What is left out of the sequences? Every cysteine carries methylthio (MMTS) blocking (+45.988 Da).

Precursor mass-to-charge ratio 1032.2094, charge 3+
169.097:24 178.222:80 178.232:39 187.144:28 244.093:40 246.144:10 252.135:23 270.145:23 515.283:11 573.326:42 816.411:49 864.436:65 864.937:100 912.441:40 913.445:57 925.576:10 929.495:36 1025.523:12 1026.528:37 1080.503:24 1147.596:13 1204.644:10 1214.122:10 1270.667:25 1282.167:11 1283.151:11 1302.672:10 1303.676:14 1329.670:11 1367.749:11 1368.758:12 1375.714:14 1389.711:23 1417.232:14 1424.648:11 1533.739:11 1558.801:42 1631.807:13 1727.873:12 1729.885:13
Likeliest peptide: GKAEITLLVQGQEPPGFWDVLGGEPSEIK, probability 90%
Calculated monoisotopic mass: 3093.6023 Da
Error: +1.3 ppm
Share of listed intensity explained: 47%
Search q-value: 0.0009
Organism: Mus musculus
Precursor neutral mass: 3093.606 Da
Order taken from the database: G1-V9, Q10-E13, P14-F17, W18-V20, G22-E24, P25-K29
Assigned peaks: 169.097: b(2)-NH3, 244.093: int. GGE, 252.135: int. PPG, 573.326: y(5), 816.411: y(8), 864.436: y(16)^2+, 864.937: y(16)^2+ iso1, 925.576: b(9), 929.495: y(9), 1025.523: b(19)-NH3^2+, 1026.528: p-NH3^3+, 1329.670: y(12), 1367.749: b(13), 1368.758: b(13) iso1, 1727.873: y(16)

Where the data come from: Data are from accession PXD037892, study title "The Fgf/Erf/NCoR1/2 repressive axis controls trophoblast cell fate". The sample was prepared from Mus musculus. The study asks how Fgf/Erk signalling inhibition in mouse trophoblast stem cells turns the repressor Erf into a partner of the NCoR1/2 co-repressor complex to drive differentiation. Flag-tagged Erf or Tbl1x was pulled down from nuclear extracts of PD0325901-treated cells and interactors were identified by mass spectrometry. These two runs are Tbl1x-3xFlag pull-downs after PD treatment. Conditions of this sample: strain: TSGFP trophoblast stem cell line; material: trophoblast stem cells; genotype: Tbl1x-3xFlag overexpression; treatment: PD0325901; dose: 3 µM; extract: anti-FLAG co-immunoprecipitation of nuclear extract, on-bead digest; method: Orbitrap Fusion Lumos. Peptides were generated by digestion with trypsin. Fragmentation type: HCD.